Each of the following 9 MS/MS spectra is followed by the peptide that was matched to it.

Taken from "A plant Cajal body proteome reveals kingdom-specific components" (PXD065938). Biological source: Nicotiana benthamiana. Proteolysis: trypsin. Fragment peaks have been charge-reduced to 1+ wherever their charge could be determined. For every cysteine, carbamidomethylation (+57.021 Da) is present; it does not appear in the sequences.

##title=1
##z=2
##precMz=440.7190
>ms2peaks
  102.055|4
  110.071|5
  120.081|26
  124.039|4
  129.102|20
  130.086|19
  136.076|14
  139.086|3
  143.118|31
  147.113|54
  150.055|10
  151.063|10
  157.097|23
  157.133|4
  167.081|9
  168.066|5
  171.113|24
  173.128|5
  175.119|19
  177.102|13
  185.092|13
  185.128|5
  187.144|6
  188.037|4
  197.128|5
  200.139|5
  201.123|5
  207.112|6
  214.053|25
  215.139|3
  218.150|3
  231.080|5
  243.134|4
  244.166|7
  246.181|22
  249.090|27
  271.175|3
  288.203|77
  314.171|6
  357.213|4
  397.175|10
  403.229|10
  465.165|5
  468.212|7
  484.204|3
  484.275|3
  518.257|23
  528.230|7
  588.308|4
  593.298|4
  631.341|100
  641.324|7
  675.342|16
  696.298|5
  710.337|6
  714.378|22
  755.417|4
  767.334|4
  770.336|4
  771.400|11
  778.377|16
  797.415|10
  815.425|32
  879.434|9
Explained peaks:
ion	m/z
y1 +R	175.119
y2 +L	288.203
y3 +D	403.229
y4 +D	518.257
y5 +L	631.341
y6 +M[+15.9949]	778.377
b2 +TM[+15.9949]	249.090
y2-NH3	271.175
y6-CH4SO	714.378
b2-CH4SO	185.092
b2-H2O	231.080
b5-CH4SO	528.230
Likeliest peptide: TM[+15.9949]LDDLR as its M+1 isotope
Confidence: very strong
Chemical formula: C35H62N10O14S | Monoisotopic mass: 878.4168 Da | Observed mass: 879.423 Da (M+1 peak)

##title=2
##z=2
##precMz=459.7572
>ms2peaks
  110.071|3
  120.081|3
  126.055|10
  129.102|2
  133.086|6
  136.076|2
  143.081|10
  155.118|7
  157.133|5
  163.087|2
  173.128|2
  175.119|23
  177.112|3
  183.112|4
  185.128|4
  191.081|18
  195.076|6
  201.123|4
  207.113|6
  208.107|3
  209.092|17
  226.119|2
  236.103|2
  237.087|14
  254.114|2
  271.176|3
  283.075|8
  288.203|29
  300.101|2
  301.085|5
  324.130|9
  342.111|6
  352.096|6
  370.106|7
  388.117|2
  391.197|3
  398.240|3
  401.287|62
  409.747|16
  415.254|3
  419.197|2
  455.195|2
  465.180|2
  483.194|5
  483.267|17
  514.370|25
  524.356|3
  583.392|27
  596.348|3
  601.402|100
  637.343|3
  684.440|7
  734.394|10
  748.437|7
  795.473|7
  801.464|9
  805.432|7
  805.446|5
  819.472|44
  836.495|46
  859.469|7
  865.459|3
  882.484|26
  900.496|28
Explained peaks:
ion	m/z
y1 +R	175.119
y2 +L	288.203
y3 +L	401.287
y4 +L	514.370
y5 +S	601.402
y6 +M[+15.9949]	748.437
y2-NH3	271.176
y5-H2O	583.392
y6-CH4SO	684.440
b2-CH4SO	254.114
b2-H2O	300.101
b2-NH3	301.085
b3-NH3	388.117
a1	143.081
internal SL-CO	173.128
internal SL-H2O	183.112
internal SL	201.123
Likeliest peptide: [+42.0106]-QM[+15.9949]SLLLR
Confidence: strong
Chemical formula: C39H71N11O12S | Monoisotopic mass: 917.5004 Da | Observed mass: 917.500 Da

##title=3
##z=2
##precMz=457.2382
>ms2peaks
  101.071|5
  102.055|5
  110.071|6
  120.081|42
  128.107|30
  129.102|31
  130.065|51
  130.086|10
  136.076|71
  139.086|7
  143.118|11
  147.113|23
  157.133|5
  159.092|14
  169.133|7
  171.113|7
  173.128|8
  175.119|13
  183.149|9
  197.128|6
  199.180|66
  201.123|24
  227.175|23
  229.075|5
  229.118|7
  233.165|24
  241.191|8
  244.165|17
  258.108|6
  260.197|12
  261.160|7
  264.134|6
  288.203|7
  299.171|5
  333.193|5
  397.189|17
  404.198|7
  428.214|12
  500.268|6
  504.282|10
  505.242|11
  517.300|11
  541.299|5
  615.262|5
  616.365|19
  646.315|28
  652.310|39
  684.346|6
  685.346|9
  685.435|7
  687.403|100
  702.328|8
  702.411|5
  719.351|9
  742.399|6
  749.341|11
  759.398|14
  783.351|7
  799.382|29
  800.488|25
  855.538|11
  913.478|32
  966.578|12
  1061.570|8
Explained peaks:
ion	m/z
y1 +K	147.113
y2 +P	244.165
y3 +C	404.198
y4 +T	505.242
y5 +F	652.310
y6 +F	799.382
b2 +IF	261.160
y1-H2O	129.102
y1-NH3	130.086
a2	233.165
imm(F)	120.081
Likeliest peptide: IFFTCPK as its M+1 isotope
Confidence: very strong
Chemical formula: C44H65N9O10S | Monoisotopic mass: 911.4575 Da | Observed mass: 912.462 Da (M+1 peak)

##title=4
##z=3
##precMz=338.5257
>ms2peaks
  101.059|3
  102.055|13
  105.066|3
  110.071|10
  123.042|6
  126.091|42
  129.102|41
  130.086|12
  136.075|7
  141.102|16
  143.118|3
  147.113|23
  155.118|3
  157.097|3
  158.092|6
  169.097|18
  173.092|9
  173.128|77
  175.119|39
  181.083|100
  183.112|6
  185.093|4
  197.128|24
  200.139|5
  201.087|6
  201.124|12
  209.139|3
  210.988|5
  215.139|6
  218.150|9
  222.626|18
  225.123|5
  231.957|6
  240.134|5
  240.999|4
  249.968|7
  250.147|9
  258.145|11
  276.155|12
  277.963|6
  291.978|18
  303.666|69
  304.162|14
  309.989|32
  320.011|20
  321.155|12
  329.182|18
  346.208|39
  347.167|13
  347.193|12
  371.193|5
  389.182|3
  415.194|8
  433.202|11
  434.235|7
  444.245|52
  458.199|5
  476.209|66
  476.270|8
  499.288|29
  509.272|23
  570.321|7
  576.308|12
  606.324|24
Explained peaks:
ion	m/z
y1 +K	147.113
y2 +E	276.155
y3 +A	347.193
y4 +P	444.245
y4^2	222.626
y5^2 +A	258.145
b2 +KA	200.139
b3 +E	329.182
b4 +K[+42.0106]	499.288
b4^2	250.147
b5 +A	570.321
b8^2 +PAE	434.235
y1-H2O	129.102
y1-NH3	130.086
b2-NH3	183.112
imm(E)	102.055
imm(K(ac)-NH3)	126.091
imm(K(ac))	143.118
Likeliest peptide: KAEK[+42.0106]APAEK
Confidence: strong
Chemical formula: C44H76N12O15 | Monoisotopic mass: 1012.5553 Da | Observed mass: 1012.555 Da

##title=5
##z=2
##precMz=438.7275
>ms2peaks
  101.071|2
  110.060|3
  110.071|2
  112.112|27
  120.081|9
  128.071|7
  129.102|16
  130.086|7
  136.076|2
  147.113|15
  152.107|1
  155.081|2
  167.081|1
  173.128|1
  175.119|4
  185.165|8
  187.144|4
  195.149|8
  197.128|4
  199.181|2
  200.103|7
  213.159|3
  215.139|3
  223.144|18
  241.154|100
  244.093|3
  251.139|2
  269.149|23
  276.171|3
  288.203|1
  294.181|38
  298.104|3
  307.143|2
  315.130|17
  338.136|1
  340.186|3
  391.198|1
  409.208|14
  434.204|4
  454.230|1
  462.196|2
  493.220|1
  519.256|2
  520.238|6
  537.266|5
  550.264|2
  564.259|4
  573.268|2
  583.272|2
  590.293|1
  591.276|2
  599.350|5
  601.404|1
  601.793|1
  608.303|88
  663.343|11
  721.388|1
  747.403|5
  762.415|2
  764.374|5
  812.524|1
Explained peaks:
ion	m/z
y1 +K	147.113
y2 +F	294.181
y3 +D	409.208
y4 +Q	537.266
y5 +A	608.303
y6 +I	721.388
b2 +[+26.0157]-EI	269.149
b3 +A	340.186
b5 +QD	583.272
y1-H2O	129.102
y1-NH3	130.086
y2-H2O	276.171
y3-H2O	391.198
y4-H2O	519.256
y4-NH3	520.238
y5-H2O	590.293
y5-NH3	591.276
b2-H2O	251.139
a1	128.071
a2	241.154
internal AQ	200.103
internal QD	244.093
internal AQD	315.130
internal AQDF	462.196
imm(Q)	101.071
imm(F)	120.081
Likeliest peptide: [+26.0157]-EIAQDFK
Confidence: strong
Monoisotopic mass: 875.4389 Da | Observed mass: 875.440 Da

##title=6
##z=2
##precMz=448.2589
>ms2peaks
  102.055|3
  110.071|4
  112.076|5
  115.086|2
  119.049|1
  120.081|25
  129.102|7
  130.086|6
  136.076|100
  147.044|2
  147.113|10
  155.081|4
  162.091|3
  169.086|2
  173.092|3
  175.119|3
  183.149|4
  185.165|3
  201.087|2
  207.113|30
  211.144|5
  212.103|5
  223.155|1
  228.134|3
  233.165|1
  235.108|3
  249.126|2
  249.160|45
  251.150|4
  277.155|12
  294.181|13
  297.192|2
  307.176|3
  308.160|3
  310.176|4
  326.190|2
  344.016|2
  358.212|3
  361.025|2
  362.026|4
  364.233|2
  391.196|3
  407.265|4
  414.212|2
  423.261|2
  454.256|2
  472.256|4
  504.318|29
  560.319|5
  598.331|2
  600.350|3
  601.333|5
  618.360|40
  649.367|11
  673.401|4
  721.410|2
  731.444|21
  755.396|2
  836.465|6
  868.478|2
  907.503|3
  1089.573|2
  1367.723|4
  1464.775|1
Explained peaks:
ion	m/z
y1 +K	147.113
y2 +F	294.181
y3 +L	407.265
y4 +P	504.318
y5 +N	618.360
y6 +L	731.444
b2 +YL	277.155
b3 +N	391.196
b5 +PL	601.333
y1-H2O	129.102
y1-NH3	130.086
a2	249.160
internal PL-CO	183.149
internal PL	211.144
internal NP	212.103
internal LN	228.134
internal PLF	358.212
internal NPLF	472.256
imm(F)	120.081
imm(Y)	136.076
Likeliest peptide: YLNPLFK as its M+1 isotope
Confidence: very strong
Chemical formula: C45H67N9O10 | Monoisotopic mass: 893.5011 Da | Observed mass: 894.503 Da (M+1 peak)

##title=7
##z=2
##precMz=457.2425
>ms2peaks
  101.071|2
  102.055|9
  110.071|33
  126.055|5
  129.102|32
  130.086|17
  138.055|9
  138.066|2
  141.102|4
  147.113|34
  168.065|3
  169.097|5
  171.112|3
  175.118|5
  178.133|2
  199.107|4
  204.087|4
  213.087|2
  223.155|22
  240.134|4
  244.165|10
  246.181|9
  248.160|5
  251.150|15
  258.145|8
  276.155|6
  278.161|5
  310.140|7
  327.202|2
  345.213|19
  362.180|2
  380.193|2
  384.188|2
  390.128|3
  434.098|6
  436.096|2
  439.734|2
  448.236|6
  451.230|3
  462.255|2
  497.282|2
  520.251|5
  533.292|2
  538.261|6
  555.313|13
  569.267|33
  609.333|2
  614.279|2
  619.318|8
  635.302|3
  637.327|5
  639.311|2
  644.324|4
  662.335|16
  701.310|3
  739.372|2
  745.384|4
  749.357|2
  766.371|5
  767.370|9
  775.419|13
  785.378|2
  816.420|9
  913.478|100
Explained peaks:
ion	m/z
y1 +K	147.113
y2 +E	276.155
y4 +EK	533.292
y5 +E	662.335
y6 +L	775.419
b2 +HL	251.150
b3 +E	380.193
b5 +EK	637.327
b6 +E	766.371
y1-H2O	129.102
y1-NH3	130.086
y2-H2O	258.145
y5-H2O	644.324
b3-H2O	362.180
b5-H2O	619.318
a2	223.155
a5	609.333
imm(E)	102.055
imm(H)	110.071
b6+i	767.370
Likeliest peptide: HLEEKEK as its M+1 isotope
Confidence: very strong
Chemical formula: C39H65N11O14 | Monoisotopic mass: 911.4712 Da | Observed mass: 912.470 Da (M+1 peak)

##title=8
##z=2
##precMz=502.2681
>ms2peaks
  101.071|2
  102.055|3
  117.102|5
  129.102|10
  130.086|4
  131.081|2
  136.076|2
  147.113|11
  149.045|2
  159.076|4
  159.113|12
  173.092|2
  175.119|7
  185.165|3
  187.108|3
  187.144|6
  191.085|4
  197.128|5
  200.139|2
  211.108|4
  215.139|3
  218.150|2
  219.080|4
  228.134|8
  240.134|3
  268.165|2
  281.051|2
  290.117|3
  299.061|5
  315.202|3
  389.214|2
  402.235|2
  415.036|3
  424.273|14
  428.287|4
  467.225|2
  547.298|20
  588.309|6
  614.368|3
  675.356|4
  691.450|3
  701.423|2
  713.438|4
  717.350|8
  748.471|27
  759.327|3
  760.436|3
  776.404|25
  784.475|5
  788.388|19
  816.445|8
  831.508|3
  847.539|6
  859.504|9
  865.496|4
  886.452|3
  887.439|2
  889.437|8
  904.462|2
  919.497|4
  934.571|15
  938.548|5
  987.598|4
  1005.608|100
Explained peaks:
ion	m/z
y1 +R	175.119
y3 +VD	389.214
y5 +QA	588.309
y6 +E	717.350
y7 +A	788.388
y8 +T	889.437
b2 +LT	215.139
b2-H2O	197.128
b3-H2O	268.165
a2	187.144
imm(Q)	101.071
imm(E)	102.055
Likeliest peptide: LTAEQAVDR as its M+1 isotope
Confidence: strong
Not ruled out: VQTQPGFAR (very weak)
Chemical formula: C41H71N13O16 | Monoisotopic mass: 1001.5142 Da | Observed mass: 1002.522 Da (M+1 peak)

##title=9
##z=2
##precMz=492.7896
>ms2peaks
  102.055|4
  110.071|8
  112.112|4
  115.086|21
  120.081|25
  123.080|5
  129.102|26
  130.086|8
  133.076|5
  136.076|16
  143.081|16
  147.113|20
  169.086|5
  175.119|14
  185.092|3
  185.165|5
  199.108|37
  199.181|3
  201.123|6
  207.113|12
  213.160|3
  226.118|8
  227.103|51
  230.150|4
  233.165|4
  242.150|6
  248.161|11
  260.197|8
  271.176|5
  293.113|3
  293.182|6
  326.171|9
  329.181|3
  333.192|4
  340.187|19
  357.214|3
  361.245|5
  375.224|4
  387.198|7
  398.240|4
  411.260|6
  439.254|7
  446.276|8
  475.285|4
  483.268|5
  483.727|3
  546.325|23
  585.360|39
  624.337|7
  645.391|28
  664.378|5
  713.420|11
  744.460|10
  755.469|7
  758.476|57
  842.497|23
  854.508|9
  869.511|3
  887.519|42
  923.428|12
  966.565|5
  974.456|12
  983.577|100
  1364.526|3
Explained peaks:
ion	m/z
y1 +K	147.113
y2 +T	248.161
y3 +L	361.245
y4 +N	475.285
y5 +A	546.325
y6 +V	645.391
y7 +L	758.476
y8 +E	887.519
b2 +PE	227.103
b3 +L	340.187
b4 +V	439.254
b6 +AN	624.337
y1-H2O	129.102
y1-NH3	130.086
y2-H2O	230.150
y8-H2O	869.511
a2	199.108
a4	411.260
internal NLT	329.181
internal LVAN	398.240
imm(E)	102.055
Likeliest peptide: PELVANLTK
Confidence: very strong
Chemical formula: C44H77N11O14 | Monoisotopic mass: 983.5651 Da | Observed mass: 983.565 Da